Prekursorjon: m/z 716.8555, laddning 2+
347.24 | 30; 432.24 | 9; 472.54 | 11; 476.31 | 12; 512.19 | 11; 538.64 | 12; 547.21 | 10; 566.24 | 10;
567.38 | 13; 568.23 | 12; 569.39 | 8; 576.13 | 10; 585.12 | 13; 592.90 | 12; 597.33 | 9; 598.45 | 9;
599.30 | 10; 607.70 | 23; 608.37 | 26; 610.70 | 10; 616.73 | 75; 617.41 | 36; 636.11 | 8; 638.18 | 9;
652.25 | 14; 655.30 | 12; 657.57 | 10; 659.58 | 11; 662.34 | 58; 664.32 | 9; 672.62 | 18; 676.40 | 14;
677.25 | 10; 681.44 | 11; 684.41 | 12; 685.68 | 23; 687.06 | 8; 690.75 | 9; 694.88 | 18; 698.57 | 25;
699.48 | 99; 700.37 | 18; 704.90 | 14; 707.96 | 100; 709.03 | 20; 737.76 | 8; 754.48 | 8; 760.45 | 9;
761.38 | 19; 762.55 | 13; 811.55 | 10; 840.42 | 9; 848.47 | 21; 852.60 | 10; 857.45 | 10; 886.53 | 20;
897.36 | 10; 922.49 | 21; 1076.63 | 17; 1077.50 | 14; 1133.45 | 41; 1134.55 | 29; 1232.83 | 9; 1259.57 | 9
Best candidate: SLVGNNSVDAEATR (0.99)
Mods: none; Theoretical neutral mass: 1431.6954 Da; Explained intensity: 39%; Bonds covered: 9 of 13; Observed mass: 1431.696 Da
Marked peaks: 347.24 [y3 +ATR], 476.31 [y4 +E], 547.21 [y5 +A], 662.34 [y6 +D], 761.38 [y7 +V], 848.47 [y8 +S], 1076.63 [y10 +NN], 1133.45 [y11 +G], 616.73 [y12++ +V], 886.53 [b9], 567.38 [b6-H2O], 754.48 [b8-NH3], 707.96 [prec-H2O++], 1077.50 [y10 13C], 1134.55 [y11 13C]

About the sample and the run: Species in the dataset: Bathymodiolus thermophilus and Bathymodiolus azoricus. Experimental condition: material: gill tissue. Digestion: trypsin. Low-resolution MS/MS; allow 0.5 m/z on fragment masses.